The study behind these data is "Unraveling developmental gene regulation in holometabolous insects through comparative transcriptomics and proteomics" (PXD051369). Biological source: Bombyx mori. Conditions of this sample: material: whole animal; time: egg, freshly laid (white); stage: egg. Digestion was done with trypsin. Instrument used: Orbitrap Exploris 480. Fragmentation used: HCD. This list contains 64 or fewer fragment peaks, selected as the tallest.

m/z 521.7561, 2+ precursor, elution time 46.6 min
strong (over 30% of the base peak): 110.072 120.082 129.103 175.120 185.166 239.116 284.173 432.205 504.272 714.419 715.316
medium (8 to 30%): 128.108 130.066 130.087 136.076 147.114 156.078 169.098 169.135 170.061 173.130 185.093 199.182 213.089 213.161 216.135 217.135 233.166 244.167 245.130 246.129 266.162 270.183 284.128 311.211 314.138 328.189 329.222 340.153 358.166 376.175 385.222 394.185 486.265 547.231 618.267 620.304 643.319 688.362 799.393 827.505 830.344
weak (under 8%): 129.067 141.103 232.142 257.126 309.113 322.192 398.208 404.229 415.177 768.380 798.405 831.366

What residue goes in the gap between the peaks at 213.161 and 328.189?
With a residue mass of 115.027, aspartate (D) matches the gap of 115.028.

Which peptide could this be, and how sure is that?
LVDPADPC[+57.0215]R
Chance of being right: 99%

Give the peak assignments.
175.120 is y1 | 185.166 is a2 | 213.161 is b2 | 284.128 is internal DPA | 328.189 is b3 | 358.166 is y6++ | 415.177 is y3-NH3 | 432.205 is y3 | 547.231 is y4 | 618.267 is y5 | 715.316 is y6 | 830.344 is y7

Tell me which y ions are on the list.
y1, y3, y4, y5, y6 and y7.

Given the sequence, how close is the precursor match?
The theoretical m/z is 521.7529, which gives an error of +6.1 ppm.

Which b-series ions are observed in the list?
b2 and b3.

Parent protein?
VWFC domain-containing protein (A0A8R2AMC1), residues 123 to 131; the same sequence is also encoded elsewhere (other genes: 1).